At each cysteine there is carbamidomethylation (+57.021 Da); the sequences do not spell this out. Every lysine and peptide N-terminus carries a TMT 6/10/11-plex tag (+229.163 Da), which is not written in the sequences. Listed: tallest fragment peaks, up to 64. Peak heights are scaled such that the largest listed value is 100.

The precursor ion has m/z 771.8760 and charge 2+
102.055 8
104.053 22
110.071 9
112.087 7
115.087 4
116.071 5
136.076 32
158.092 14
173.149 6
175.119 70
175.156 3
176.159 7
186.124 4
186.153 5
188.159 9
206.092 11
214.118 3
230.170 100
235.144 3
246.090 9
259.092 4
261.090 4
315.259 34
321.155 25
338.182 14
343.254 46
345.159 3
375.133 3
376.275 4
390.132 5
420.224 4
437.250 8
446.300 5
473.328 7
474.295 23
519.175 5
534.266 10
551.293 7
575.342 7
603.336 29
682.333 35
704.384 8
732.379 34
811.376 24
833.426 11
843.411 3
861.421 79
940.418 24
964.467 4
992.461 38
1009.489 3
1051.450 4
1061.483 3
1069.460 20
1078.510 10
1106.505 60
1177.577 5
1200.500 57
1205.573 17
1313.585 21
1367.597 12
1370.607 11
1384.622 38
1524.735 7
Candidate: LMEEEMNVYR (confidence 99%)
Formula: C63[13C]4H108N15[15N]O21S2 | Theoretical neutral mass: 1541.7421 Da | Error: -3.0 ppm | Share of listed intensity explained: 85% | Backbone bonds with an ion: 9 of 9 | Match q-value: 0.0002 | Observed mass: 1541.737 Da | Order taken from the database: none
Assigned peaks:
230.170: whole tag
861.421: b5
175.119: y1
1106.505: b7
1200.500: y9
343.254: b1
992.461: b6
682.333: y5
732.379: b4
315.259: a1
136.076: Imm-Y
603.336: b3
321.155: y2-NH3
940.418: y7
811.376: y6
474.295: b2
104.053: Imm-M
1069.460: y8
1205.573: b8
338.182: y2
158.092: y1-NH3
833.426: a5
1078.510: a7
534.266: y4-NH3
246.090: int MN
102.055: Imm-E
704.384: a4
437.250: y3
575.342: a3
551.293: y4
112.087: Imm-R-NH3
390.132: int MEE
1177.577: a8
446.300: a2
519.175: int MEEE
964.467: a6
259.092: int EE
1051.450: y8-H2O
261.090: int ME
420.224: y3-NH3
186.124: int NV-CO
375.133: int EMN
843.411: b5-H2O
345.159: int MNV
214.118: int NV

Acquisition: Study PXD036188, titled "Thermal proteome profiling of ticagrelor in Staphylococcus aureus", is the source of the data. The sample analysed here came from Staphylococcus aureus. Enzymatic digestion was performed using trypsin. The spectra were recorded on Q Exactive.